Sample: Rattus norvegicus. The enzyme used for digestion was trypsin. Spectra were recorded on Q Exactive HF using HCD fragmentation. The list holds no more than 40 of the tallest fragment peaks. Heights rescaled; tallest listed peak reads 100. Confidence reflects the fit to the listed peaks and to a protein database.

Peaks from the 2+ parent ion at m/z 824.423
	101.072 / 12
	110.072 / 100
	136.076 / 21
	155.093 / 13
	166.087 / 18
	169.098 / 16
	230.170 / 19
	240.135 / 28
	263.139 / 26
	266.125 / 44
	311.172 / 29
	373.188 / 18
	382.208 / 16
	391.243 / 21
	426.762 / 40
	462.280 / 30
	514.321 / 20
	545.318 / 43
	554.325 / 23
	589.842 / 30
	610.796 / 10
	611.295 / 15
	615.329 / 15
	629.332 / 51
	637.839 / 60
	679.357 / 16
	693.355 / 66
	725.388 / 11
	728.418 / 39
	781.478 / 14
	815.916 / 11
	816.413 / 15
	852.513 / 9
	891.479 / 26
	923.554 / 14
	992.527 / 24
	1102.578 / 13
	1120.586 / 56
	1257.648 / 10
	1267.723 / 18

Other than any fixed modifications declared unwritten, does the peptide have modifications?
Yes. Present: a TMT 6/10/11-plex tag on the N-terminus.

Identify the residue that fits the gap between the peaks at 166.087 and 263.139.
The spacing comes out at 97.052. That corresponds to proline (P), residue mass 97.053.

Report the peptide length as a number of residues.
The peptide is 12 residues long.

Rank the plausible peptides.
[+229.1629]-GVENVYTQHQPF (0.99)

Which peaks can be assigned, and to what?
101.072 -> Imm-Q; 110.072 -> Imm-H; 136.076 -> Imm-Y; 166.087 -> y1; 230.170 -> tag ion; 263.139 -> y2; 266.125 -> int(QH); 373.188 -> y3-H2O; 629.332 -> b9²⁺; 693.355 -> b10²⁺; 728.418 -> b5; 815.916 -> precursor-NH3²⁺; 816.413 -> precursor-NH3²⁺+i; 891.479 -> b6; 992.527 -> b7; 1102.578 -> b8-H2O; 1120.586 -> b8; 1257.648 -> b9

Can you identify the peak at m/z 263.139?
Identity of m/z 263.139: y2 - the last 2 residues (PF), charge 1+.

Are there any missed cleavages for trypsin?
There are none.